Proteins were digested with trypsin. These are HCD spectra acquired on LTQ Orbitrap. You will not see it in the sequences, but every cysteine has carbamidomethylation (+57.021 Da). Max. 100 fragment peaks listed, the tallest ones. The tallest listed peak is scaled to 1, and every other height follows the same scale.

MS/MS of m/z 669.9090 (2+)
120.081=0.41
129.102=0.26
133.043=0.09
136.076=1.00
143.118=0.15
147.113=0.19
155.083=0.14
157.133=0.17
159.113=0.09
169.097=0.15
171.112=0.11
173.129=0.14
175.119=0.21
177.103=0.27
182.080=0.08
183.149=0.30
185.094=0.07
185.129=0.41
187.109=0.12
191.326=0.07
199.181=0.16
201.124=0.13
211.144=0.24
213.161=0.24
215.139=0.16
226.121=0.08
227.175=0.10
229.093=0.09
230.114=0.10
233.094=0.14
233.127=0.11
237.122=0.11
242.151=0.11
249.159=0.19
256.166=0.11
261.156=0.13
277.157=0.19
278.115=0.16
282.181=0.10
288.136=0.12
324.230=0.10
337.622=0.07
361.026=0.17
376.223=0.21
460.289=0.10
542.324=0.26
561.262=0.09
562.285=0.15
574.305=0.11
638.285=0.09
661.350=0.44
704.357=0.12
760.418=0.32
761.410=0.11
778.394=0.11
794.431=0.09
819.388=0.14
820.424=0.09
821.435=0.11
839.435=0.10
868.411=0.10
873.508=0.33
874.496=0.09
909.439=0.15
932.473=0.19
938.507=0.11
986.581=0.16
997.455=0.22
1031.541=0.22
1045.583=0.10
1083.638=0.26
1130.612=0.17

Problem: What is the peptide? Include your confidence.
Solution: LAAPLIVVATEGGK
Confidence: 99%

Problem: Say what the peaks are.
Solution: 129.10 is y1-H2O, 147.11 is y1, 157.13 is a2, 185.13 is b2, 187.11 is y2-NH3, 256.17 is b3, 261.16 is y3, 282.18 is internal APL, 324.23 is internal PLI, 542.32 is y11++, 562.29 is y6, 661.35 is y7, 760.42 is y8, 873.51 is y9, 986.58 is y10, 1083.64 is y11

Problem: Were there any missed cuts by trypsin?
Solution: There are none.

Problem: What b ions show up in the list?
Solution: b2 and b3.

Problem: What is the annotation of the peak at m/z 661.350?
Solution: For m/z 661.350, the assignment is y7: the last 7 residues (VATEGGK), charge 1+.